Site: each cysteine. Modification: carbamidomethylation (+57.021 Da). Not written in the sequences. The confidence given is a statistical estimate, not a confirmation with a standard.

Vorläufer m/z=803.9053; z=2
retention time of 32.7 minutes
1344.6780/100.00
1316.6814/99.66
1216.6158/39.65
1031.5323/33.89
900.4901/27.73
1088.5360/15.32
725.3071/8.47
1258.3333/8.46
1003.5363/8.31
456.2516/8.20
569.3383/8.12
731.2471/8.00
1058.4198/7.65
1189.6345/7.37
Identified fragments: b4 at 456.25; b5 +L at 569.34; b8 +PSF at 900.49; b9 +M at 1031.53; b10 +G at 1088.54; b11 +Q at 1216.62; b12 +Q at 1344.68; a9 at 1003.54; a12 at 1316.68
What it could be:
1) DALRLPSFMGQQPF, probability 0.99
Mods: none | Molecular formula: C73H111N19O20S | Calculated monoisotopic mass: 1605.7973 Da | Intensity explained: 90% | Bond coverage: 7 of 13 | Cleavage: one end was not made by the enzyme

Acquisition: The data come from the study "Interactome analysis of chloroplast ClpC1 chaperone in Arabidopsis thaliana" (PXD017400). Species: Arabidopsis thaliana. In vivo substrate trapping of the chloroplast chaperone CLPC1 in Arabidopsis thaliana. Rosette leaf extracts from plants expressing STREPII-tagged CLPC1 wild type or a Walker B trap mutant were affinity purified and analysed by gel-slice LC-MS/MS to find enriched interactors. Experimental condition: material: rosette leaf, StrepTactin affinity eluate. The protein sample was treated with trypsin for digestion. Source instrument: Q Exactive.